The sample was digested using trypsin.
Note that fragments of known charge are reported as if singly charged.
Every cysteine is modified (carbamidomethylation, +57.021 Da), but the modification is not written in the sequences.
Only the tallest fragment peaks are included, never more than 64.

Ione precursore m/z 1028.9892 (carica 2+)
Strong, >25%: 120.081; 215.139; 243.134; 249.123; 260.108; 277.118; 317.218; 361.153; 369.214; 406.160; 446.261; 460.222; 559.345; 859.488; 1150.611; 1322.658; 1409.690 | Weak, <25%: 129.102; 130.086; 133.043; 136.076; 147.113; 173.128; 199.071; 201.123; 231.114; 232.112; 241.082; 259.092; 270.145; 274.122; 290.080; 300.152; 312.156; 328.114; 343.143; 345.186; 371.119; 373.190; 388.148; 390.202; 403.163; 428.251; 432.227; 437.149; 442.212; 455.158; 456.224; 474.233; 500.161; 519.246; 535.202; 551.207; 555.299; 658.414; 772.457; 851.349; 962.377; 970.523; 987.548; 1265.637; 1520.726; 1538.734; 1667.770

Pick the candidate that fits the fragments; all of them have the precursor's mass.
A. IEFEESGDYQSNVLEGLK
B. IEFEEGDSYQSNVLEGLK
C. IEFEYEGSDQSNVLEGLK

It is A, IEFEESGDYQSNVLEGLK. The b and y ion matches total 17 for A, 15 for B and 13 for C.

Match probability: 0.99
Peak assignments:
* 120.081 = F immonium
* 129.102 = y1-H2O
* 130.086 = y1-NH3
* 136.076 = Y immonium
* 147.113 = y1
* 215.139 = a2
* 241.082 = internal EE-H2O
* 243.134 = b2
* 249.123 = internal EF-CO
* 259.092 = internal EE
* 277.118 = internal EF
* 317.218 = y3
* 388.148 = internal EFE-H2O
* 390.202 = b3
* 406.160 = internal EFE
* 428.251 = y4-H2O
* 446.261 = y4
* 519.246 = b4
* 535.202 = internal EFEE
* 559.345 = y5
* 658.414 = y6
* 772.457 = y7
* 859.488 = y8
* 970.523 = y9-NH3
* 987.548 = y9
* 1150.611 = y10
* 1265.637 = y11
* 1322.658 = y12
* 1409.690 = y13
* 1520.726 = y14-H2O
* 1538.734 = y14
* 1667.770 = y15